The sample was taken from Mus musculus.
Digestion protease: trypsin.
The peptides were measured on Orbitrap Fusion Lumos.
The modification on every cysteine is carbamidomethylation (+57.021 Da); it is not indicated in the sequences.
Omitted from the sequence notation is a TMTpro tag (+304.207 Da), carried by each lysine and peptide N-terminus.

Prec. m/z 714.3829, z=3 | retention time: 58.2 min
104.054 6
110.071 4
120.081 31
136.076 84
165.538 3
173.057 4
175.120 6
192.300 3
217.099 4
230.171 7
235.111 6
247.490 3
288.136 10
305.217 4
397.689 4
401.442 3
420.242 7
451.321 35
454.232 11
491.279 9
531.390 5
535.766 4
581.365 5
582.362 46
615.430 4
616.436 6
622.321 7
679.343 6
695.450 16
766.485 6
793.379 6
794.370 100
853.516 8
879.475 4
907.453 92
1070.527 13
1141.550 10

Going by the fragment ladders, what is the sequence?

The precursor sits at m/z 714.3829 with charge 3+, so the neutral mass is 2140.127 Da.

With water plus a proton (19.018) as the starting point, the y ladder from the C-terminus reads:
y1 451.321: +432.303 = K(+304.21)
y2 582.362: +131.041 = M
y3 695.450: +113.088 = L/I
y4 766.485: +71.035 = A
y5 853.516: +87.031 = S
Mass difference, last y ion to MH+: 1287.62 = a gap, not read here

From a start of one proton (1.007), the b ions read from the N-terminal end:
b1 420.242: +419.235 = D with the terminal +304.21
b2 491.279: +71.037 = A
b3 622.321: +131.042 = M
b4 679.343: +57.022 = G
b5 794.370: +115.027 = D
b6 907.453: +113.083 = L/I
b7 1070.527: +163.074 = Y
b8 1141.550: +71.023 = A

The complement of y 853.516 lies 147.08 from b 1141.550: F

The peptide assignment is DAMGDLYAFSAIMK, for which the calculated mass is 2140.119 Da. Note that the steps do not separate L from I.

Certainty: 99%
Peak labels: 451.321 = y1 +K | 582.362 = y2 +M | 695.450 = y3 +I | 766.485 = y4 +A | 853.516 = y5 +S | 420.242 = b1 +D | 491.279 = b2 +A | 622.321 = b3 +M | 679.343 = b4 +G | 794.370 = b5 +D | 907.453 = b6 +L | 1070.527 = b7 +Y | 1141.550 = b8 +A | 173.057 = GD internal | 235.111 = YA internal | 104.054 = Imm-M | 120.081 = Imm-F | 136.076 = Imm-Y | 305.217 = tag ion